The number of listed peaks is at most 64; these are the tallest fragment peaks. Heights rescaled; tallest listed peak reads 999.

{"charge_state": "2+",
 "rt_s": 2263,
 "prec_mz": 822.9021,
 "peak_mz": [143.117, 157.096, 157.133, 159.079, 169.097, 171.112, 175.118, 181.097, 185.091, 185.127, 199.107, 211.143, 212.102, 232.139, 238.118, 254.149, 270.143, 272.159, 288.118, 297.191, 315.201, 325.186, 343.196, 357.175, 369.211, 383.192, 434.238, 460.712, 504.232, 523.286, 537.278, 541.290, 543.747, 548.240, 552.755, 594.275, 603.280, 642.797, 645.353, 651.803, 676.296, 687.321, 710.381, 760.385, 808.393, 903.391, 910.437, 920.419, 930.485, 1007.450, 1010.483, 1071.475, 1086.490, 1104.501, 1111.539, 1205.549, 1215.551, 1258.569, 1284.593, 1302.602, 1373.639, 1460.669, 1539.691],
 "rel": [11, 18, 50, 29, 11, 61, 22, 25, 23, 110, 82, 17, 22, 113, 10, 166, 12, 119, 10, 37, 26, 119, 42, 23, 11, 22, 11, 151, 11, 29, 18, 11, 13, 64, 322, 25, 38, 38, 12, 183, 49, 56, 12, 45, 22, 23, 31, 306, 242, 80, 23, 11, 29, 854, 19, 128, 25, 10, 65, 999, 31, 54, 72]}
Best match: LASAPTPSPFQSNDGR
How sure: 99%
Also possible: none close
PTMs: none; Molecular formula: C70H109N21O25; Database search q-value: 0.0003; Measured neutral mass: 1643.790 Da; Residues the ladder does not order: L1-A2, P9-F10, S12-D14
Peak annotations: 175.118 (y1 +R), 232.139 (y2 +G), 548.240 (y5 +SND), 676.296 (y6 +Q), 920.419 (y8 +PF), 460.712 (y8++), 1007.450 (y9 +S), 504.232 (y9++), 1104.501 (y10 +P), 552.755 (y10++), 1205.549 (y11 +T), 603.280 (y11++), 1302.602 (y12 +P), 651.803 (y12++), 1373.639 (y13 +A), 687.321 (y13++), 1460.669 (y14 +S), 185.127 (b2 +LA), 272.159 (b3 +S), 343.196 (b4 +A), 903.391 (y8-NH3), 1086.490 (y10-H2O), 543.747 (y10-H2O++), 594.275 (y11-H2O++), 1284.593 (y12-H2O), 642.797 (y12-H2O++), 254.149 (b3-H2O), 325.186 (b4-H2O), 523.286 (b6-H2O), 157.133 (a2), 315.201 (a4), 157.096 (PS-CO internal), 169.097 (AP internal), 171.112 (PT-CO internal), 181.097 (PT-H2O internal), 185.091 (PS internal), 199.107 (PT internal), 270.143 (APT internal), 357.175 (SAPT internal), 383.192 (PTPS internal)

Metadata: In terms of species, the sample is from Arabidopsis thaliana. Digest: trypsin.